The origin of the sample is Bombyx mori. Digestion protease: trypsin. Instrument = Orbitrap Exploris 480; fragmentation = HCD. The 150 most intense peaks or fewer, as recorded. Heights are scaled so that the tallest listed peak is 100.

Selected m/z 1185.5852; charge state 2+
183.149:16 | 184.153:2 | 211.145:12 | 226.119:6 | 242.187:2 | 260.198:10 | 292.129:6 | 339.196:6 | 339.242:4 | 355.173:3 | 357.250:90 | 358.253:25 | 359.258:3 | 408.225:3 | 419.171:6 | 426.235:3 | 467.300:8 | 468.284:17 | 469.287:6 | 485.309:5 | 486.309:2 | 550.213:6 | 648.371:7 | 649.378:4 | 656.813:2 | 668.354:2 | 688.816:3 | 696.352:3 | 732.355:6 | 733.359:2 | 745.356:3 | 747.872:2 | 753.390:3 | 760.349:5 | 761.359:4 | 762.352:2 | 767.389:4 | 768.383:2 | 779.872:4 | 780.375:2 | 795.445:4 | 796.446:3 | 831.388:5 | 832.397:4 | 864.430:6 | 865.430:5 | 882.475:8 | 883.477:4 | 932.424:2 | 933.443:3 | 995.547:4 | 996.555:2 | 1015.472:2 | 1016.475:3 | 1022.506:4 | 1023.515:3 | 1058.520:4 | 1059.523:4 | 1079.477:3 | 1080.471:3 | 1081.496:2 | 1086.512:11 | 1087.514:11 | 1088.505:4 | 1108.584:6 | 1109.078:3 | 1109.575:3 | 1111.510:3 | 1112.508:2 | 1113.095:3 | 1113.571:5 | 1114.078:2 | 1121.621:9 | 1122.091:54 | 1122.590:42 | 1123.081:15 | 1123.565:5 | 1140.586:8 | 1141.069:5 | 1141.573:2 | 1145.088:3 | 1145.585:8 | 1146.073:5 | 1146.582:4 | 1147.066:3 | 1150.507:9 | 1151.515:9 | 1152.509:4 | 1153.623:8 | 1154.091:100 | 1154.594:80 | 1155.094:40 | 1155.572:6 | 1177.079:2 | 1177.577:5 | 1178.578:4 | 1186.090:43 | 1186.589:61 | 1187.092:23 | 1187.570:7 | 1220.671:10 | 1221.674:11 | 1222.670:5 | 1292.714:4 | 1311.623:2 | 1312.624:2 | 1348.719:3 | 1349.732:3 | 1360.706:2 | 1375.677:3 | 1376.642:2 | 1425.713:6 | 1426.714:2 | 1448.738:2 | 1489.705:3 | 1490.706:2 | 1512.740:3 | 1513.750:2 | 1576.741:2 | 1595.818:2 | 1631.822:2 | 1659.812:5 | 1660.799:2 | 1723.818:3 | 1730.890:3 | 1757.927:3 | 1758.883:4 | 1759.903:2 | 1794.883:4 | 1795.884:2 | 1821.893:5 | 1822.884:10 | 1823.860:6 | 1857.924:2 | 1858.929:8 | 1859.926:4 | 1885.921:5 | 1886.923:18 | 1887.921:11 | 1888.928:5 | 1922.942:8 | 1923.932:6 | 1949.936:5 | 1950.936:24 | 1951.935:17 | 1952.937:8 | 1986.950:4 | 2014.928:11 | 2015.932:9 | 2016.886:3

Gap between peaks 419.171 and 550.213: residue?
Measured gap 131.042 versus residue mass 131.040: a match to methionine (M).

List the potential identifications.
M(ox)RDMPIATM(ox)APGALSFYQPLK
Confidence in the match: 98%
Runners-up: none

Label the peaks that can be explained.
y3+ (357.250), y3+ isotope (358.253), y4-NH3+ (468.284), b10-CH4SO+ (1086.512), b10-CH4SO+ isotope (1087.514), y11+ isotope (1221.674), y2+ (260.198), y11+ (1220.671), b10+ isotope (1151.515), b10+ (1150.507), y4-H2O+ (467.300), y7+ (882.475), y5+ (648.371), y4-NH3+ isotope (469.287), b3+ (419.171), internal APG (226.119), a6+ (732.355), b4+ (550.213), b7+ (831.388), b18-CH4SO+ (1949.936), b6+ (760.349), y11+ 2nd isotope (1222.670), precursor-NH3++ isotope (1177.577), y4+ (485.309), b10+ 2nd isotope (1152.509), y7+ isotope (883.477), y6+ (795.445), b7-CH4SO+ (767.389), y3-H2O+ (339.242), b7+ isotope (832.397), y5+ isotope (649.378), b3-CH4SO+ (355.173), y3+ 2nd isotope (359.258), b6-CH4SO+ (696.352), y6+ isotope (796.446), b9-CH4SO+ isotope (1016.475), internal PGALS (426.235), b9+ (1079.477), b13-CH4SO+ isotope (1312.624), a6+ isotope (733.359), b9-CH4SO+ (1015.472), y2-H2O+ (242.187), precursor-NH3++ (1177.079), b13-CH4SO+ (1311.623), y4+ isotope (486.309)

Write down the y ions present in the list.
y2, y3, y4, y5, y6, y7 and y11.